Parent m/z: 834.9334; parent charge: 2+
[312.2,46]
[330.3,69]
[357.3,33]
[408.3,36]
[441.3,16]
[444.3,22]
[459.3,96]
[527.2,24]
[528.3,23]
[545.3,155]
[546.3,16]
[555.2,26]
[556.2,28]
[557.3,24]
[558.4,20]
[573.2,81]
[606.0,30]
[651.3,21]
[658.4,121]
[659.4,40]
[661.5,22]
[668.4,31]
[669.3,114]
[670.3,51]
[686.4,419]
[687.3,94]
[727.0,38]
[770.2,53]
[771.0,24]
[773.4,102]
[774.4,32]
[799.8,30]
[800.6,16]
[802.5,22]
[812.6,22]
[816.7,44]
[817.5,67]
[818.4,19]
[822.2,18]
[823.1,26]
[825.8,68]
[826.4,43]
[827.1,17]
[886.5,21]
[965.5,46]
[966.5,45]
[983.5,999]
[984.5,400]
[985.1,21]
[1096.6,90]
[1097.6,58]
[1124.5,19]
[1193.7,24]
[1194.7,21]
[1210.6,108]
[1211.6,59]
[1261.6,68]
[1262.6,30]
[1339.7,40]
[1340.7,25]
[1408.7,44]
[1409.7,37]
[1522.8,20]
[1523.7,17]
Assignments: y3 = 408.3, y4 = 545.3, y5 = 658.4, y6 = 773.4, y7 = 886.5, y8 = 983.5, y9 = 1096.6, y10 = 1210.6, y10^2+ = 606.0, y11 = 1339.7, y12^2+ = 727.0, b3 = 330.3, b4 = 459.3, b5 = 573.2, b6 = 686.4, b10 = 1124.5, b11 = 1261.6, b12 = 1408.7, y4-H2O = 527.2, y8-H2O = 965.5, y10-NH3 = 1193.7, b3-H2O = 312.2, b5-H2O = 555.2, b5-NH3 = 556.2, b6-H2O = 668.4, b6-NH3 = 669.3, y4 isotope = 546.3, y5 isotope = 659.4, b6 isotope = 687.3, y6 isotope = 774.4, y8 isotope = 984.5, y9 isotope = 1097.6, y10-NH3 isotope = 1194.7, y10 isotope = 1211.6, b11 isotope = 1262.6, y11 isotope = 1340.7, b12 isotope = 1409.7
Best hit: (ac)-SSLENLPIDIHFNK
How sure: near certain
Not ruled out: none
Modifications: acetylation on the N-terminus | Precursor error: +0.2 ppm | Intensity explained: 82% | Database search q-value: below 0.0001 | Precursor neutral mass: 1667.852 Da | Order not fixed by the main ion series: S1-S2, N13-K14

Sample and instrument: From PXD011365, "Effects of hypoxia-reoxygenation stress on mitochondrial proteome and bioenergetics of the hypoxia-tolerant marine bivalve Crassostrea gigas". Sample: Magallana gigas. Proteins were digested with trypsin. Expect fragment mass errors of up to 0.5 m/z.